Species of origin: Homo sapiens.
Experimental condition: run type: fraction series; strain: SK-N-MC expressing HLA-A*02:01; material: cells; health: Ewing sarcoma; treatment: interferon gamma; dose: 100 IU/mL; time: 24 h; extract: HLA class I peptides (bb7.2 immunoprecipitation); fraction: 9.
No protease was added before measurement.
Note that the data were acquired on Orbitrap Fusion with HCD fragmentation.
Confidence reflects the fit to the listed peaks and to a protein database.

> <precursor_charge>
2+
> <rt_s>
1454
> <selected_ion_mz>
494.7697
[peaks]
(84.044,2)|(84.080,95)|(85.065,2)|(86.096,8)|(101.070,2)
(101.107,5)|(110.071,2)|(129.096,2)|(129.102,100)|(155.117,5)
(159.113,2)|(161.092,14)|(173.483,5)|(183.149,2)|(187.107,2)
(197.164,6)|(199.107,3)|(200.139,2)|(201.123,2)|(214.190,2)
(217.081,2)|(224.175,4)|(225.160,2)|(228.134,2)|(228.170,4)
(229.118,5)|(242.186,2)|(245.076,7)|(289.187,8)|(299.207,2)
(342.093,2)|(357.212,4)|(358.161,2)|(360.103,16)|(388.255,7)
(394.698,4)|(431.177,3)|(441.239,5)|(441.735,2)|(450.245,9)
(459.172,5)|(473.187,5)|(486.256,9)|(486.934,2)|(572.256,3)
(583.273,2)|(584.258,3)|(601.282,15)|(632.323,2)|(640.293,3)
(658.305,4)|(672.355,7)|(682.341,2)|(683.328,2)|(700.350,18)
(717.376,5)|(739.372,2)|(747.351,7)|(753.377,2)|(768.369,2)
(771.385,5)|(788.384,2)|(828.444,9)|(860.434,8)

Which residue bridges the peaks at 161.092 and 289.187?
The interval measures 128.095 and matches lysine (K), residue mass 128.095.

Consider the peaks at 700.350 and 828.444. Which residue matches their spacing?
Difference 128.094, in line with lysine (K) (residue mass 128.095).

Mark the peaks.
y2 at 161.092 | y3 at 289.187 | y7 at 747.351 | y8 at 860.434 | b2 at 242.186 | b6 at 700.350 | b7 at 828.444 | b8(2+) at 450.245 | y6-NH3 at 601.282 | b2-H2O at 224.175 | b2-NH3 at 225.160 | b6-H2O at 682.341 | b6-NH3 at 683.328 | b8-H2O(2+) at 441.239 | b8-NH3(2+) at 441.735 | a1 at 101.107 | a2 at 214.190 | a6 at 672.355 | precursor-NH3(2+) at 486.256 | int(EEAE) at 459.172 | imm E-H2O at 84.044 | imm K-NH3 at 84.080 | imm L/I at 86.096

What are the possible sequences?
KLEEAEKAA 98%